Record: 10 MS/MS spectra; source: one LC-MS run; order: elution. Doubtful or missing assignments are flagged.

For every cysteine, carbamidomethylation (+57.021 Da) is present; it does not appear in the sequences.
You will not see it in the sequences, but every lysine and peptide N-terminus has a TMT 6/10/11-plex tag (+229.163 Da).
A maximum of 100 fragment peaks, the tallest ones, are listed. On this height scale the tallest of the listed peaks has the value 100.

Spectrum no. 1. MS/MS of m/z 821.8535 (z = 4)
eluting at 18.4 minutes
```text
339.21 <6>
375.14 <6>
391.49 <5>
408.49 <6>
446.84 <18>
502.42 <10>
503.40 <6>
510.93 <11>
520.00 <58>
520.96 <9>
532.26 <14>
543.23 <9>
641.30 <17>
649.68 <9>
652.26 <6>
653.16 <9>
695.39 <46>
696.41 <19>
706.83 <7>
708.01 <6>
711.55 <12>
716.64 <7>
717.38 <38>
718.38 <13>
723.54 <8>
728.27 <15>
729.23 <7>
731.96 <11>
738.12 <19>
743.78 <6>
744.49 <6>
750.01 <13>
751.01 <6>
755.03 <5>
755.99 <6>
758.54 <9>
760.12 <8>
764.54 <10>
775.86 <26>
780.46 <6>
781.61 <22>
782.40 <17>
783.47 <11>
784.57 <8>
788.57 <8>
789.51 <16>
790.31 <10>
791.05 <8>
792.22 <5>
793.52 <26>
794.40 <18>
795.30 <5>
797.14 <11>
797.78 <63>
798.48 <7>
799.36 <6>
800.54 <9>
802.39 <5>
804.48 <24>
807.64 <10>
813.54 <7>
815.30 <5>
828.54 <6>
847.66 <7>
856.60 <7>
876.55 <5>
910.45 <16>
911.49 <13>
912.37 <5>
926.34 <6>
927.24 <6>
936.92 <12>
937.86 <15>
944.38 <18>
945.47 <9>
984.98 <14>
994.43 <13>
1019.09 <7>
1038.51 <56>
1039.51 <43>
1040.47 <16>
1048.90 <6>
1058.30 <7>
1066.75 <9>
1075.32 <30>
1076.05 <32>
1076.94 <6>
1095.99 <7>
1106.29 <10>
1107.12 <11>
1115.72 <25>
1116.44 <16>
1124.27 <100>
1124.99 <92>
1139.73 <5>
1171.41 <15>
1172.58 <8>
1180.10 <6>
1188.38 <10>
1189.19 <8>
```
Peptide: QSSYSQQPYNNQGQQQNMESSGS(ph)QGGR (confidence 85%)
Measured neutral mass: 3283.385 Da
Identified fragments:
520.00  b7^2
532.26  b3
543.23  y6-H3PO4
641.30  y6
695.39  b4
696.41  b4 M+1
717.38  y8-H3PO4
718.38  y8-H3PO4 M+1
723.54  y13^2
728.27  y7
729.23  y7 M+1
797.78  precursor-H3PO4^4
815.30  y8
856.60  b13^2
910.45  b6
926.34  y9-H2O
936.92  y17^2
944.38  y9
945.47  y9 M+1
1038.51  b7
1039.51  b7 M+1
1075.32  y10
1124.27  y20^2
1171.41  y11-H2O or b18^2

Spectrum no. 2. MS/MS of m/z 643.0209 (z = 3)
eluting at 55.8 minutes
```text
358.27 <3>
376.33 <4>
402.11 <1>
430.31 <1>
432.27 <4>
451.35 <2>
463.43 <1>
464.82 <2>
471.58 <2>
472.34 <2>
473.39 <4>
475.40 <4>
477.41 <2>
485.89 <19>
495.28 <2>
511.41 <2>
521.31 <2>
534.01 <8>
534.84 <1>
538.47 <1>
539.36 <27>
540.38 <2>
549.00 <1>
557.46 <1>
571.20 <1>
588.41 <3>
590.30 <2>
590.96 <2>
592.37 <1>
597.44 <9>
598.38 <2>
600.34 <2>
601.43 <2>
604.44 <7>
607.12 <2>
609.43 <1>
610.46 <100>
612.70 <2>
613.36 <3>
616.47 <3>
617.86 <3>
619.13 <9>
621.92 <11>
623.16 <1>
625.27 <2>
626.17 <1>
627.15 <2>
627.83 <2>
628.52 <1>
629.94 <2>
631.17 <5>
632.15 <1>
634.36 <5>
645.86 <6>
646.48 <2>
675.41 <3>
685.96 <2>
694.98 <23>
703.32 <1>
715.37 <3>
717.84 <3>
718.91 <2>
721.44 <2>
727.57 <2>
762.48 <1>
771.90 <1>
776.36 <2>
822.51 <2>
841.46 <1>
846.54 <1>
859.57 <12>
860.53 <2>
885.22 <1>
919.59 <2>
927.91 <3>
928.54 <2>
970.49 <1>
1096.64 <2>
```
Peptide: ATHPPPAS(ph)PSSLVK (confidence 98%)
Measured neutral mass: 1926.041 Da
Identified fragments:
376.33  y1
464.82  y7-H3PO4^2
475.40  y2
485.89  b8-H3PO4^2
511.41  a3
539.36  b3
540.38  b3 M+1
588.41  y3
597.44  y10-H3PO4^2
610.46  precursor-H3PO4^3
617.86  b10-H2O^2
675.41  y4
694.98  y11^2
859.57  y6
860.53  y6 M+1
928.54  y7-H3PO4

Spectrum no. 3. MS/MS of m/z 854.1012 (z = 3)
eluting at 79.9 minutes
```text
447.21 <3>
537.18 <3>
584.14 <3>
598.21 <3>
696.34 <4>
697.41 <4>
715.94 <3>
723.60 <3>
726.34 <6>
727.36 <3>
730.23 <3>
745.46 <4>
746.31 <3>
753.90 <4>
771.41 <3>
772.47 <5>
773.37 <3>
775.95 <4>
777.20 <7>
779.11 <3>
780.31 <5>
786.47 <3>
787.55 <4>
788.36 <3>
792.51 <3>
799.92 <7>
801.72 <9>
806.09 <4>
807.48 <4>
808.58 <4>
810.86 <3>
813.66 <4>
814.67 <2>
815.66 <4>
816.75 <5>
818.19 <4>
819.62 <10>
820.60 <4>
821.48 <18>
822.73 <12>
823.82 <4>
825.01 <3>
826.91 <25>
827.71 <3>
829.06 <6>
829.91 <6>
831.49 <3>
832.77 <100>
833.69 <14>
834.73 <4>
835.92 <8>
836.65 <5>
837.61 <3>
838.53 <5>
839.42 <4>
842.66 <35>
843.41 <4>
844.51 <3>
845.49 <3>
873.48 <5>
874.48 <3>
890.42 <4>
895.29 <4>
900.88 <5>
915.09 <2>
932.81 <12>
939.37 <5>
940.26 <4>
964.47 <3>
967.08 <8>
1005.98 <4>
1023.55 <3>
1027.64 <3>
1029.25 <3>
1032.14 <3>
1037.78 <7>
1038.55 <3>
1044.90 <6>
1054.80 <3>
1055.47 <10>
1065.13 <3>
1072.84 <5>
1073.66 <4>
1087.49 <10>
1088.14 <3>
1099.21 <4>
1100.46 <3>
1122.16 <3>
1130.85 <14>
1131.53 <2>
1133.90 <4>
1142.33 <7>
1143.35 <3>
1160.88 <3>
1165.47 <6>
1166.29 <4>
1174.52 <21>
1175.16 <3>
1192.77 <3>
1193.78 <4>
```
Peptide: WELNAM(ox)TTNSNISRPIVSSHG selected as M+1 (confidence 98%)
Measured neutral mass: 2559.282 Da (M+1 peak)
Identified fragments:
696.34  y7
772.47  b4
773.37  b4 M+1
843.41  b5
932.81  b14^2
1087.49  b17^2
1130.85  b18^2
1174.52  b8-H2O or b19^2

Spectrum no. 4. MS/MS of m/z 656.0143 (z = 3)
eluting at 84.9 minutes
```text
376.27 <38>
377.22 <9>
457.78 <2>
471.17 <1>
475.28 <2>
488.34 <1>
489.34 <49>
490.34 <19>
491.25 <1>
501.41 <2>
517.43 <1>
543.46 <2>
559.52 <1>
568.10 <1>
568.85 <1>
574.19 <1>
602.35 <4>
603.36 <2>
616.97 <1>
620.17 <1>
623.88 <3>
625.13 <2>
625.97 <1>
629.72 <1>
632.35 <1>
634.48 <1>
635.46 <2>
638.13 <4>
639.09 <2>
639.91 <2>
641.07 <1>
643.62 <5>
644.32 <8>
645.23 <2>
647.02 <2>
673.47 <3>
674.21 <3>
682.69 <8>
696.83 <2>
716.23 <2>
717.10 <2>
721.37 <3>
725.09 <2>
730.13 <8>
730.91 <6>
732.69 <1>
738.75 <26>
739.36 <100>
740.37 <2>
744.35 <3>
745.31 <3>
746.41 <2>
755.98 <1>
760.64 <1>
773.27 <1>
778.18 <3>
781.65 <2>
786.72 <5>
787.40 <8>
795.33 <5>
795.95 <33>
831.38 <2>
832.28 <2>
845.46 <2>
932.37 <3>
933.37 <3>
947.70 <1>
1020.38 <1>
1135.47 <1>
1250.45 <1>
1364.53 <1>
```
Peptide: YSYTSTSDDNLLK selected as M+1 (confidence 90%) / YSYTSTSDDN(deam)LLK (confidence 10%)
Measured neutral mass: 1965.021 Da (M+1 peak)
Identified fragments (top candidate):
376.27  y1
377.22  y1 M+1
489.34  y2
490.34  y2 M+1
501.41  b7-H2O^2
673.47  b10-H2O^2
738.75  b11^2
744.35  b4
795.33  b12^2
831.38  b5
932.37  b6

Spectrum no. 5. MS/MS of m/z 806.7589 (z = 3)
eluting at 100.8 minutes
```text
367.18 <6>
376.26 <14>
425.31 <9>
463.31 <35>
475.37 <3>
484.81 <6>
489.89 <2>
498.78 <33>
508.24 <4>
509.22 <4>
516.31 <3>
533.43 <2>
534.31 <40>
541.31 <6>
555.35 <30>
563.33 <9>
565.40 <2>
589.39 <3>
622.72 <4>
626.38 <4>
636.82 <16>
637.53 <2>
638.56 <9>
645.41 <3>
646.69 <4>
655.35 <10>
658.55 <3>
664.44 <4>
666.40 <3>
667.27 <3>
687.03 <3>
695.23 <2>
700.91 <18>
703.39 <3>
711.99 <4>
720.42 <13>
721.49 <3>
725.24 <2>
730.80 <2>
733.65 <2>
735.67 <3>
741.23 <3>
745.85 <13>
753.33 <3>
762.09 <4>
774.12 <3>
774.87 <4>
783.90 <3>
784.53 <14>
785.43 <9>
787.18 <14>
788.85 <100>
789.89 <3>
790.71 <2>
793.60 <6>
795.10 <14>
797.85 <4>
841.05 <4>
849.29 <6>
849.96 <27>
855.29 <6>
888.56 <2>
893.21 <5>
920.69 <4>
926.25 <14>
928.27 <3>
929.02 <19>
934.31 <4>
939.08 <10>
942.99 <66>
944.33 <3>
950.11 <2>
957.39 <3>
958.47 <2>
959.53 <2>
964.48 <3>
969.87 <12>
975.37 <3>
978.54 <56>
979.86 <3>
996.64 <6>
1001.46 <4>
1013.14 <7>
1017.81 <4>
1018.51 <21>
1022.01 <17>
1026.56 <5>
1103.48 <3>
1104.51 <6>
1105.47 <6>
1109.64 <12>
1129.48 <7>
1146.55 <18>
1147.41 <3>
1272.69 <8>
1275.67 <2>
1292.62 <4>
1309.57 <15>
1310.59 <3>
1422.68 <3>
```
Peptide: HPVTGQFLYQD(-h2o)SNWASK (confidence 60%) / HPVTGQFLYQDS(-h2o)NWASK (confidence 25%)
Measured neutral mass: 2417.255 Da
Identified fragments (top candidate):
367.18  b1
376.26  y1
425.31  b6^2
463.31  y2
498.78  b7^2
516.31  y3-H2O
534.31  y3
555.35  b8^2
563.33  b3
636.82  b9^2
655.35  y9^2
664.44  b4
700.91  b10^2
711.99  y10^2
720.42  y4
942.99  b14^2
996.64  b7
1001.46  y7-NH3
1018.51  y7
1022.01  b16^2
1026.56  y16^2
1109.64  b8
1146.55  y8
1147.41  y8 M+1
1272.69  b9
1309.57  y9
1310.59  y9 M+1
1422.68  y10

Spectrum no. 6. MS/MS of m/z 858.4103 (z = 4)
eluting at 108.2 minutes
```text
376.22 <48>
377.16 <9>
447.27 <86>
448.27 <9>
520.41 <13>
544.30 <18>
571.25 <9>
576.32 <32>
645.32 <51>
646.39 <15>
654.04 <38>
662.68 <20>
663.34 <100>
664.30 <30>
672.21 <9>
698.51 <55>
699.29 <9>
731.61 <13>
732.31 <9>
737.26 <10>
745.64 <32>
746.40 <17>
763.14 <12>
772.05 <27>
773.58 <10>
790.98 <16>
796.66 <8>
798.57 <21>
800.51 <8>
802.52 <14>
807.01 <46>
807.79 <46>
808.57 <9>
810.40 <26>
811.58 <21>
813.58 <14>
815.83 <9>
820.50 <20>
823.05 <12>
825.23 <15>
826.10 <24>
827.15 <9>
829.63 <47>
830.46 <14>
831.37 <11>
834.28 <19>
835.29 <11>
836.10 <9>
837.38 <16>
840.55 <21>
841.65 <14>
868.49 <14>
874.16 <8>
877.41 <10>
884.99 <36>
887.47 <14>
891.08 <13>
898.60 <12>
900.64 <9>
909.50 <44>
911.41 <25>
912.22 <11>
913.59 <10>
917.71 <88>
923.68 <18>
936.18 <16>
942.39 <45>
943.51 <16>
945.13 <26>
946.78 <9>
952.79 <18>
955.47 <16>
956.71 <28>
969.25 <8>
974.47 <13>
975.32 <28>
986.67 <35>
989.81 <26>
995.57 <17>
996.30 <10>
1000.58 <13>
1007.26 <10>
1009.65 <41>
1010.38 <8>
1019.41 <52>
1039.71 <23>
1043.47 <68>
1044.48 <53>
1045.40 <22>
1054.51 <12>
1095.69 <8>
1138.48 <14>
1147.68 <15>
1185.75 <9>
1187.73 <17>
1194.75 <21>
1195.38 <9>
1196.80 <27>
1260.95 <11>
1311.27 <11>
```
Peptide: NAETPAETPTTAEACS(ph)PSPAVQTFSEAK (confidence 45%) / NAETPAETPTTAEACSPS(ph)PAVQTFSEAK (confidence 45%)
Measured neutral mass: 3429.612 Da
Identified fragments (top candidate):
376.22  y1
377.16  y1 M+1
447.27  y2
448.27  y2 M+1
544.30  b3
576.32  y3
645.32  b4
646.39  b4 M+1
654.04  y10^2
663.34  y4
664.30  y4 M+1
807.79  b14^2
810.40  y5
829.63  y13^2
887.47  b15^2
909.50  y14^2
911.41  y6
912.22  y6 M+1
942.39  b7
943.51  b7 M+1
945.13  y15^2
1009.65  y16^2
1019.41  b17^2
1043.47  b8
1044.48  b8 M+1
1095.69  y18^2
1147.68  b21-H3PO4^2
1194.75  y20^2
1311.27  b23^2

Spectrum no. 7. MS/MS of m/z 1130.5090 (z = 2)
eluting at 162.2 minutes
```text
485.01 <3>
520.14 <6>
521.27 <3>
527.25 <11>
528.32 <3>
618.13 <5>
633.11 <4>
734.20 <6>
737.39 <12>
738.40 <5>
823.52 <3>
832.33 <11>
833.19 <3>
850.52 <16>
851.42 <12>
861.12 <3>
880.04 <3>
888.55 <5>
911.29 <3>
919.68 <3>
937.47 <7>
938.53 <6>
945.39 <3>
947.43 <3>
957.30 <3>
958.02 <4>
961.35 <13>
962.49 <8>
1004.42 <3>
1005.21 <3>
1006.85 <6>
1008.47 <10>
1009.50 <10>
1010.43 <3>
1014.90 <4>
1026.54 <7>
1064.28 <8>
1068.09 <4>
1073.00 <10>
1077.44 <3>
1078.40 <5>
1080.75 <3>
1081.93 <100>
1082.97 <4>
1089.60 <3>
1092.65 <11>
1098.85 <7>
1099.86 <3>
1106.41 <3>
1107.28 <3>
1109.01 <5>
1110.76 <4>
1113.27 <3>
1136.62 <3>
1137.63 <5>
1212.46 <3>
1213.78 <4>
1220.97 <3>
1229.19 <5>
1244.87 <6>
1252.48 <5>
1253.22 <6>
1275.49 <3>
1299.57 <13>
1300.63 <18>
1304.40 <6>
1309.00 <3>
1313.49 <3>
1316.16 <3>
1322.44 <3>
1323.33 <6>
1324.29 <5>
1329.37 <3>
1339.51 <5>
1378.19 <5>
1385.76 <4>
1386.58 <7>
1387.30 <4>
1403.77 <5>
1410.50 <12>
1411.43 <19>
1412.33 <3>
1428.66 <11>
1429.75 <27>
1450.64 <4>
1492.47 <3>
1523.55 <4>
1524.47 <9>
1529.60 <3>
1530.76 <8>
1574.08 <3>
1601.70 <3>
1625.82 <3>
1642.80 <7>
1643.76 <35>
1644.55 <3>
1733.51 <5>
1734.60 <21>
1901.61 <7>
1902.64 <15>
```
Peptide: EPAPLLSAQYETLS(ph)DSDD (confidence 50%) / EPAPLLSAQYETLSDS(ph)DD (confidence 45%)
Measured neutral mass: 2259.003 Da
Identified fragments (top candidate):
520.14  y5-H3PO4
527.25  b3
528.32  b3 M+1
618.13  y5
633.11  y6-H3PO4
734.20  y7-H3PO4
737.39  b5
738.40  b5 M+1
832.33  y7 or b6-H2O
850.52  b6
937.47  b7
961.35  y8
962.49  y8 M+1
1008.47  b8
1026.54  y9-H3PO4
1081.93  precursor-H3PO4^2
1106.41  y9-H2O
1136.62  b9
1252.48  y10
1299.57  b10
1323.33  y11
1324.29  y11 M+1
1410.50  y12
1428.66  b11
1523.55  y13
1625.82  b13-NH3
1642.80  b13

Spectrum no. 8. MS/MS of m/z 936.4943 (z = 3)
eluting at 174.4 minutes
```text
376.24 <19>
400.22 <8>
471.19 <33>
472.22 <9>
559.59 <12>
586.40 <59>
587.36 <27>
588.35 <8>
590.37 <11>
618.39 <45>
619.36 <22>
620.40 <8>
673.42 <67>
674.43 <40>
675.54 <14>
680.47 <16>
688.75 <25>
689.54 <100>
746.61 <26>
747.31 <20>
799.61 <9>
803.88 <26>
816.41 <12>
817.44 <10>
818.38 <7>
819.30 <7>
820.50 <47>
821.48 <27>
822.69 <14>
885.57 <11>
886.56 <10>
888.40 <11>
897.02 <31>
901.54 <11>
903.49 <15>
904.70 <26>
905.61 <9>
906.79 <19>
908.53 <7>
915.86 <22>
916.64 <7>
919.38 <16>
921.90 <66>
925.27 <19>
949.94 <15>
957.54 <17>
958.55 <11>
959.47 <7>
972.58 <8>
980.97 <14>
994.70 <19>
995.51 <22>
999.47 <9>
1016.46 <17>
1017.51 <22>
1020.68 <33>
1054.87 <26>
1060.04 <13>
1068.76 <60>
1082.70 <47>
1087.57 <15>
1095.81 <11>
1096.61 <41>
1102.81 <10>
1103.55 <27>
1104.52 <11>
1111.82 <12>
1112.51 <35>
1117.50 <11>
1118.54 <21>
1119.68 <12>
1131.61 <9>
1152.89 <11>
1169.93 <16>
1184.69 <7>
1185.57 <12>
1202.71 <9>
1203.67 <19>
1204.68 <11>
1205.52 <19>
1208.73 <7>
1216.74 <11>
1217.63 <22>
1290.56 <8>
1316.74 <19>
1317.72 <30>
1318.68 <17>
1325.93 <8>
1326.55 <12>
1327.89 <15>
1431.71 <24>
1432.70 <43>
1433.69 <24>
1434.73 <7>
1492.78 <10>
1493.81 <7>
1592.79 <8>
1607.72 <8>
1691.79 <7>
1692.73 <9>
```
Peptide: GIAFPTSISVNN(deam)CVCHFSPLK (confidence 75%) / GIAFPTSISVN(deam)NCVCHFSPLK (confidence 15%)
Measured neutral mass: 2806.461 Da
Identified fragments (top candidate):
376.24  y1
400.22  b2
471.19  b3 or y2-H2O
586.40  y3
587.36  y3 M+1
590.37  a4
618.39  b4
619.36  b4 M+1
673.42  y4
746.61  y10^2
816.41  b6
820.50  y5
821.48  y5 M+1
885.57  b7-H2O
903.49  b7
957.54  y6
958.55  y6 M+1
994.70  b16^2
1095.81  y17^2
1103.55  b9
1104.52  b9 M+1
1111.82  b18^2
1117.50  y7
1184.69  b10-H2O
1202.71  b10
1216.74  y8 or b20^2
1316.74  b11
1431.71  b12

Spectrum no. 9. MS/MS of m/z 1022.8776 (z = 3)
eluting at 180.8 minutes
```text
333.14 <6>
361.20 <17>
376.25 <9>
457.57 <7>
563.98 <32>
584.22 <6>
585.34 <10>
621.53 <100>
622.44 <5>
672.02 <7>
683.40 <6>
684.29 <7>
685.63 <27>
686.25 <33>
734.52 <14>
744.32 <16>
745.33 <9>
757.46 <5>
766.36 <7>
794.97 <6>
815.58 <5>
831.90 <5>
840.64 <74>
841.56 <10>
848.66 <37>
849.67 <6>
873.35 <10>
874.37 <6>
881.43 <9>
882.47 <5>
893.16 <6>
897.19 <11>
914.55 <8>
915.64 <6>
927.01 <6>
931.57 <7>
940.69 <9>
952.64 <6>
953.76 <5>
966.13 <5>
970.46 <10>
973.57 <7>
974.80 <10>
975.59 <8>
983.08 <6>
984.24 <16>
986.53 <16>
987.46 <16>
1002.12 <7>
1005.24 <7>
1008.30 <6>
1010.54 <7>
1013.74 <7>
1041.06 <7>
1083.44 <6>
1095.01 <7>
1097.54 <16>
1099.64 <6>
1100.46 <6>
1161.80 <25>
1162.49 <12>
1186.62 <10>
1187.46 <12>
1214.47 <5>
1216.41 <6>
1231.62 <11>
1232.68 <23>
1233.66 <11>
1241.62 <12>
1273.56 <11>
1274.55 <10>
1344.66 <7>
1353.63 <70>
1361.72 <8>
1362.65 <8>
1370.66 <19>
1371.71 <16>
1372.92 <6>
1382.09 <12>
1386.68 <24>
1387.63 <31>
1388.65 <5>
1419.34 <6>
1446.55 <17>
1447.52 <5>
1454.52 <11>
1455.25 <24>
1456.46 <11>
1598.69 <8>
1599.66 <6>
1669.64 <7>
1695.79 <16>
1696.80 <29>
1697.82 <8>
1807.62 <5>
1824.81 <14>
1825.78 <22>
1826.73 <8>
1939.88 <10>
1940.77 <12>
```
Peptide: MPVKPDDEPPDLSSIIEPITEER selected as M+1 (confidence 99%)
Measured neutral mass: 3065.611 Da (M+1 peak)
Identified fragments:
333.14  a1
361.20  b1
563.98  b6^2
621.53  b7^2
686.25  b8^2
734.52  b9^2
744.32  y6
745.33  y6 M+1
840.64  b11^2
848.66  y15^2
873.35  y7
874.37  y7 M+1
897.19  b12^2
914.55  b4
931.57  b13-H2O^2
940.69  b13^2
970.46  y17^2
984.24  b14^2
986.53  y8
1097.54  b16^2
1099.64  y9
1161.80  b17^2
1186.62  y10
1241.62  b7
1273.56  y11
1274.55  y11 M+1
1353.63  y22^2 or b8-NH3
1370.66  b8
1371.71  b8 M+1
1382.09  b21^2
1386.68  y12
1446.55  b22^2
1598.69  y14
1599.66  y14 M+1
1695.79  y15
1824.81  y16
1939.88  y17
1940.77  y17 M+1

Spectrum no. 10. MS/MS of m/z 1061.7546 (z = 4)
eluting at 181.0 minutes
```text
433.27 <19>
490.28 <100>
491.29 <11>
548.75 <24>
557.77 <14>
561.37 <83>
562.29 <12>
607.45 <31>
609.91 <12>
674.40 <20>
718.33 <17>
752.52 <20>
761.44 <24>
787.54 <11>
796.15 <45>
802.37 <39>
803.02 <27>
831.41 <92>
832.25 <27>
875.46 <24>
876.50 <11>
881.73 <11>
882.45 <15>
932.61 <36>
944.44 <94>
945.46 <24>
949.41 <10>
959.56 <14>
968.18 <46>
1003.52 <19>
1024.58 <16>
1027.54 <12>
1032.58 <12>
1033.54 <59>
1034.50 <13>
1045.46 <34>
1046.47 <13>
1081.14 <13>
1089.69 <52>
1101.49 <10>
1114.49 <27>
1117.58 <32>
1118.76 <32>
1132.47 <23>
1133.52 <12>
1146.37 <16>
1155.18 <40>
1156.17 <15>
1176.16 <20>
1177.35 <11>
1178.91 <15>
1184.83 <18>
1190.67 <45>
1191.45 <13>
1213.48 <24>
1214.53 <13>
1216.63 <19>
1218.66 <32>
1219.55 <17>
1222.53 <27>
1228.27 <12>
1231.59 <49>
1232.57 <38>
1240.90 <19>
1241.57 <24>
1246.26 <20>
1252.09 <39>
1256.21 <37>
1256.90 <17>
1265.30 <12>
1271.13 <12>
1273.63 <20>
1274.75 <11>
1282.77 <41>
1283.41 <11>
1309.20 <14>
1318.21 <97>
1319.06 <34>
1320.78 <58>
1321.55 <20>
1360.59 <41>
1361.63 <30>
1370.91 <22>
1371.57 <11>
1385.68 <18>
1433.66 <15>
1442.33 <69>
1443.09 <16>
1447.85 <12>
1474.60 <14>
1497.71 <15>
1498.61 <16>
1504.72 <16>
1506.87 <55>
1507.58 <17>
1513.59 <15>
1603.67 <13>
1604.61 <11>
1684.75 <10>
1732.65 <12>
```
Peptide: EDEDIITSVENEECDGLMATTASGDITNQNSLAGGK selected as M+1 (confidence 99%)
Measured neutral mass: 4242.989 Da (M+1 peak)
Identified fragments:
433.27  y2
490.28  y3
491.29  y3 M+1
561.37  y4
562.29  y4 M+1
609.91  y10^2
674.40  y5
718.33  b4
752.52  y13^2
761.44  y6
796.15  y14^2
831.41  b5 or y15^2
875.46  y7
876.50  y7 M+1
932.61  y17^2
944.44  b6
945.46  b6 M+1
968.18  y18^2
1003.52  y8
1033.54  y19^2
1045.46  b7
1046.47  b7 M+1
1114.49  b8-H2O
1117.58  y9
1132.47  b8
1133.52  b8 M+1
1155.18  b18^2
1176.16  y22^2
1190.67  b19^2
1218.66  y10
1219.55  y10 M+1
1231.59  b9
1232.57  b9 M+1
1256.21  y23^2
1282.77  b21-H2O^2
1318.21  b22-H2O^2
1320.78  y24^2
1360.59  b10
1361.63  b10 M+1
1370.91  b23^2
1442.33  y26^2
1474.60  b11
1506.87  y27^2
1513.59  b26^2
1603.67  b12
1604.61  b12 M+1
1684.75  b29^2
1732.65  b13 or b30-H2O^2

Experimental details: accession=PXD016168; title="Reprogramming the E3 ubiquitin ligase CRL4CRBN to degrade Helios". Source species: Homo sapiens. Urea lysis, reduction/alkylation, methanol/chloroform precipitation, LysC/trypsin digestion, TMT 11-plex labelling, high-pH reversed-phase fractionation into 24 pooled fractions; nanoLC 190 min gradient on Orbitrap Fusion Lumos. Sample details: run type: fraction series; strain: Jurkat; material: cells; health: T-cell acute lymphoblastic leukemia cell line; time: 4 hours; tmt channels: vehicle (DMSO) x3, ALV1 1 µM, ALV2 1 µM; fraction: 4. The proteins underwent trypsin digestion. Instrument: Orbitrap Fusion Lumos, CID. Expect fragment mass errors of up to 0.5 m/z.